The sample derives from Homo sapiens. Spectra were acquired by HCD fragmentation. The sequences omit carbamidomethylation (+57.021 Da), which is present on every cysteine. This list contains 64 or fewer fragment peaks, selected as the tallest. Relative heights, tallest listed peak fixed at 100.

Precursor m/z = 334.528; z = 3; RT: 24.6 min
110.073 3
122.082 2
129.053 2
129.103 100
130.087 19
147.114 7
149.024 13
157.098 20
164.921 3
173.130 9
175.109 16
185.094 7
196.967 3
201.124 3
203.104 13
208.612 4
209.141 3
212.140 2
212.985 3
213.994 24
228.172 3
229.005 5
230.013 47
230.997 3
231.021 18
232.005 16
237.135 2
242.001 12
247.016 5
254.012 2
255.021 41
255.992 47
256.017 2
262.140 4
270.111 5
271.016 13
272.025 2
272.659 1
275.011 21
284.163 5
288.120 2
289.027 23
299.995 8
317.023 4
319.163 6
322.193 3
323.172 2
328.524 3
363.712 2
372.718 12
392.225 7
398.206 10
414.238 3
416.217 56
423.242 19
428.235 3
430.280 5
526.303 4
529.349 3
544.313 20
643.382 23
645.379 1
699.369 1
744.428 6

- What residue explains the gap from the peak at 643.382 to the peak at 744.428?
  The gap is 101.046, which matches threonine (T), residue mass 101.048.

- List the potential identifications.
  GVTTVKPGDK, secure, 99%

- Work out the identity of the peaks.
  147.114 (y1) | 262.140 (y2) | 319.163 (y3) | 416.217 (y4) | 208.612 (y4++) | 544.313 (y5) | 272.659 (y5++) | 643.382 (y6) | 322.193 (y6++) | 744.428 (y7) | 372.718 (y7++) | 423.242 (y8++) | 157.098 (b2) | 428.235 (b9++) | 130.087 (y1-NH3) | 398.206 (y4-H2O) | 526.303 (y5-H2O) | 363.712 (y7-H2O++) | 414.238 (y8-H2O++) | 129.103 (a2) | 328.524 (prec-H2O+++) | 173.130 (VT-CO internal) | 175.109 (TT-CO internal) | 185.094 (TT-H2O internal) | 201.124 (VT internal) | 203.104 (TT internal) | 228.172 (VK internal) | 270.111 (PGD internal)

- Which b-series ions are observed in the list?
  b2 and b9.

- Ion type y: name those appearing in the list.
  y1, y2, y3, y4, y5, y6, y7 and y8.

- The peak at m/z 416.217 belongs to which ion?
  The ion y4 gives the peak at m/z 416.217; it corresponds to the last 4 residues (PGDK), charge 1+.

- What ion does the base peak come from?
  m/z 129.103 is labelled a2, which refers to the first 2 residues (GV), charge 1+, minus CO.